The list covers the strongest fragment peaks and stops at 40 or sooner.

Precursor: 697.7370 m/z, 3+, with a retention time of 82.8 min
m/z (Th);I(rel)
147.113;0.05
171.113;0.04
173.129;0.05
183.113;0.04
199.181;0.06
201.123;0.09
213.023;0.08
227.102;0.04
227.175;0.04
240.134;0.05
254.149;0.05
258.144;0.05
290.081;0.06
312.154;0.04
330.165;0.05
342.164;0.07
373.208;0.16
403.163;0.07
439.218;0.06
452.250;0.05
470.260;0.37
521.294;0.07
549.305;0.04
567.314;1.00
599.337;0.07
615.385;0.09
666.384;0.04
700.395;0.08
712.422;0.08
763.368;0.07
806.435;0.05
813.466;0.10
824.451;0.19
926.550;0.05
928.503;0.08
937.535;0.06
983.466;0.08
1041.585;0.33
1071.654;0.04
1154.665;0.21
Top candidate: LSEIKEILDIIGTVPPPEK
Probability: 0.99
Calculated mass: 2090.1875 Da; Bond coverage: 12 of 18; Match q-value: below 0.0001; Organism: Dreissena polymorpha
Labelled peaks:
y1 147.113
int IG 171.113
a2 173.129
b2-H2O 183.113
int IL-CO 199.181
b2 201.123
int PE 227.102
int IL 227.175
y2-H2O 258.144
b3-H2O 312.154
b3 330.165
y3 373.208
y4-H2O 452.250
y4 470.260
b9++ 521.294
y5-H2O 549.305
y5 567.314
y6 666.384
y8-H2O 806.435
b7 813.466
y8 824.451
b8 926.550
y9 937.535
b9 1041.585
b10 1154.665

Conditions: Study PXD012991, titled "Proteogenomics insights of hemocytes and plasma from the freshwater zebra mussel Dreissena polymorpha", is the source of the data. Sample source (organism): Dreissena polymorpha. Peptides were generated by digestion with trypsin. The instrument was Q Exactive.